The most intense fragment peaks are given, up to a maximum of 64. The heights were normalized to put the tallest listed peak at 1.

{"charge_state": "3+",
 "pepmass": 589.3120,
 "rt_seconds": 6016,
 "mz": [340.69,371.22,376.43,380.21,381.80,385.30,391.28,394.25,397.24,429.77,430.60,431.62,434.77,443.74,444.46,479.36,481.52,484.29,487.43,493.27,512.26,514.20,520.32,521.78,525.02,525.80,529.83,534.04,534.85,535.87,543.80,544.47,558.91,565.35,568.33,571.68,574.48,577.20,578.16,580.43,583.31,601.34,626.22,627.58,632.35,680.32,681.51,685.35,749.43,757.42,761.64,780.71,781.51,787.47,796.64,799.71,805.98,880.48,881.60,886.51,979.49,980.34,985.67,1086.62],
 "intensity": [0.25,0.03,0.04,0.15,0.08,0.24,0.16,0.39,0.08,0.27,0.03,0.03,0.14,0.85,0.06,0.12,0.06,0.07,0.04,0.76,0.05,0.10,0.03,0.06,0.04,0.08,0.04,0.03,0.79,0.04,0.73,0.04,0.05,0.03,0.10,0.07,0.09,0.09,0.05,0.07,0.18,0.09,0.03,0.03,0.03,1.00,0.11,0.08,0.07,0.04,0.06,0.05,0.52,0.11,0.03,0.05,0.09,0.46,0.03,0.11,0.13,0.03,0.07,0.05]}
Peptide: [+229.1629]-FHSWVVTPADGALH - very high, 99%
Modified residues: a TMT 6/10/11-plex tag on the N-terminus | Formula: C80[13C]4H121N20[15N]O21 | Theoretical neutral mass: 1764.9150 Da | Precursor error: -0.5 ppm | Matched intensity: 73% | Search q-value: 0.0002 | From protein: DUF1349 domain-containing protein (PAPYR_1843, A0ABQ8URG3) | Organism: Paratrimastix pyriformis | Neutral mass: 1764.914 Da
Marked peaks: [(680.32, "y7+"), (443.74, "b5++"), (534.85, "b7-H2O++"), (493.27, "b6++"), (543.80, "b7++"), (781.51, "y8+"), (880.48, "y9+"), (394.25, "b4++"), (340.69, "y7++"), (391.28, "y8++"), (979.49, "y10+"), (886.51, "b5+"), (787.47, "b4+"), (681.51, "y7+ isotope"), (514.20, "b2+"), (805.98, "b13++"), (574.48, "y11-H2O++"), (601.34, "b3+"), (685.35, "b10++"), (397.24, "y4+"), (749.43, "b12++"), (985.67, "b6+"), (1086.62, "b7+"), (512.26, "y5+"), (881.60, "y9+ isotope"), (565.35, "y6-H2O+"), (980.34, "y10+ isotope")]

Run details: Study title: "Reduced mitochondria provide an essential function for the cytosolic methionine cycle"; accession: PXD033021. Organism of origin: Paratrimastix pyriformis. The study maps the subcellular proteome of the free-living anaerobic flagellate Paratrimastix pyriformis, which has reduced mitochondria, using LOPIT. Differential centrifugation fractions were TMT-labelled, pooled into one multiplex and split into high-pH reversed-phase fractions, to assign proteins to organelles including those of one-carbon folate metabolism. Sample conditions: material: cells; tmt channels: differential centrifugation subcellular fractions (LOPIT). Enzymatic digestion was performed using trypsin. Spectra were acquired by CID fragmentation; the instrument was Orbitrap Fusion. Low-resolution MS/MS; allow 0.5 m/z on fragment masses.